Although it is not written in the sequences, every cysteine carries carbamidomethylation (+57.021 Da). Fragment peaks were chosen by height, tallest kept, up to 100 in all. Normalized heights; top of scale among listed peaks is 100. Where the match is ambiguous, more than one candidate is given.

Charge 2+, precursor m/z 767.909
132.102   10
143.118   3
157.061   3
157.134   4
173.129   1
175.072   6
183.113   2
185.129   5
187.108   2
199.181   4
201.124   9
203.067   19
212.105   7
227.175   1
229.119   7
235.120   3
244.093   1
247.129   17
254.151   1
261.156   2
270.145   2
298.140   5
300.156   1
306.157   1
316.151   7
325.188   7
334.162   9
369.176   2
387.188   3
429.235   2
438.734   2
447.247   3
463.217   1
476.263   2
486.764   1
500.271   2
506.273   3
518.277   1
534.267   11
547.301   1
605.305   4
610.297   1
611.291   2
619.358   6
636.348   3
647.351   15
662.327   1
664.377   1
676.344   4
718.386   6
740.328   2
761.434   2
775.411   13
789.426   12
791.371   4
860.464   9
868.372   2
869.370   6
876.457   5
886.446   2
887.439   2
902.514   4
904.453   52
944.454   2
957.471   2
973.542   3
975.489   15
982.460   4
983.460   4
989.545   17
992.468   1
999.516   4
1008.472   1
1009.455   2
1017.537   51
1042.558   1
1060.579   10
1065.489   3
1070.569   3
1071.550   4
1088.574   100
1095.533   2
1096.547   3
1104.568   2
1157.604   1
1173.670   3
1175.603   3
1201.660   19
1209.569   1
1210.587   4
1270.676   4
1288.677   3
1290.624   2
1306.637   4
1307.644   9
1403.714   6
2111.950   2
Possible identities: {"LDAPHIQELALSDL": "almost certain, 99%"}
PTMs: none; Formula: C68H111N17O23; Share of listed intensity explained: 71%; Cleavages seen: 11 of 13; Measured neutral mass: 1533.803 Da; Residues whose order the peaks leave open: L1-D2, P4-H5
Interpreted peaks: y1 at 132.102, int LA-28 at 157.134, int SD-28 at 175.072, int LA at 185.129, a2 at 201.124, int SD at 203.067, b2 at 229.119, int PH at 235.120, y2 at 247.129, b3 at 300.156, int APH at 306.157, y3-18 at 316.151, y3 at 334.162, int ALSD at 387.188, y4-18 at 429.235, y4 at 447.247, int PHIQ at 476.263, y5-18 at 500.271, a5 at 506.273, y5 at 518.277, b5 at 534.267, int PHIQE at 605.305, a6 at 619.358, b6 at 647.351, int PHIQEL at 718.386, b7 at 775.411, a8 at 876.457, b8-18 at 886.446, b8 at 904.453, a9 at 989.545, b9 at 1017.537, a10 at 1060.579, b10-18 at 1070.569, b10-17 at 1071.550, b10 at 1088.574, a11 at 1173.670, b11 at 1201.660, b12-18 at 1270.676, b13 at 1403.714

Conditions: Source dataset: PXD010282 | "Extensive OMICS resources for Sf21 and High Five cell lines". Species in the dataset: Spodoptera frugiperda and Trichoplusia ni. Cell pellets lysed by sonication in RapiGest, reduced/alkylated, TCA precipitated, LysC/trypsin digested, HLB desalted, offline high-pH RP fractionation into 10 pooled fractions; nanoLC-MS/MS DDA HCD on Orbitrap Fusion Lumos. The proteins had been digested by trypsin. These are deconvoluted peaks, so an ion of higher charge, the precursor included, can appear at its 1+ m/z.